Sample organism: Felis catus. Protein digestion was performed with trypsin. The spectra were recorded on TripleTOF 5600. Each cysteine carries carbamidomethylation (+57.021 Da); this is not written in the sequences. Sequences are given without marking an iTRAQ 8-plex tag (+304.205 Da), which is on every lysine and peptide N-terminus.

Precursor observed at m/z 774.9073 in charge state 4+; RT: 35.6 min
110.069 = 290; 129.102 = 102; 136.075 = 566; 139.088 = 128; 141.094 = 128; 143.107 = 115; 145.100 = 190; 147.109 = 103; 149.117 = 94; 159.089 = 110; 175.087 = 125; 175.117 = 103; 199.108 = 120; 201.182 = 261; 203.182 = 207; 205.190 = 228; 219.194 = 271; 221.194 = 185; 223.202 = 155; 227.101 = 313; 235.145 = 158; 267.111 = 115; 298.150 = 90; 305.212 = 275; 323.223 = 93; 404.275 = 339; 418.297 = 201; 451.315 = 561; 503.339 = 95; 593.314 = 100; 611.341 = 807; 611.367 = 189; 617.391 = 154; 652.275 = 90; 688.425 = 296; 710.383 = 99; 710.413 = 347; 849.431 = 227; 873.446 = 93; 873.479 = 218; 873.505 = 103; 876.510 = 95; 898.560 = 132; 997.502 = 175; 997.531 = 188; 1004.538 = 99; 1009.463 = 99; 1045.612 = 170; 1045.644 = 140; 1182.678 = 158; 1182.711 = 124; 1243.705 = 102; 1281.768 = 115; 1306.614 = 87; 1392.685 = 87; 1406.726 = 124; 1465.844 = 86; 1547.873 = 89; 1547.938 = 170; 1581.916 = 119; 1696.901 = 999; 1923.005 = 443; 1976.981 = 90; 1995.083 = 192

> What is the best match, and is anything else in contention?
VVNAPIFHVNADDPEAVMYVCK (99%)

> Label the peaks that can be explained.
y1+ (451.32), y2+ (611.34), y3+ (710.41), y4+ (873.48), y5+ (1004.54), b1+ (404.28), b3+ (617.39), b4+ (688.43), b6+ (898.56), b7+ (1045.64), b8+ (1182.68), b9+ (1281.77), b13+ (1696.90), b15+ (1923.01), b16++ (997.53), b16-NH3+ (1976.98), int(PE-CO) (199.11), int(PE) (227.10), immonium H (110.07), immonium Y (136.08), cleaved tag (305.21)

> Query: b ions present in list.
b1, b3, b4, b6, b7, b8, b9, b13, b15 and b16.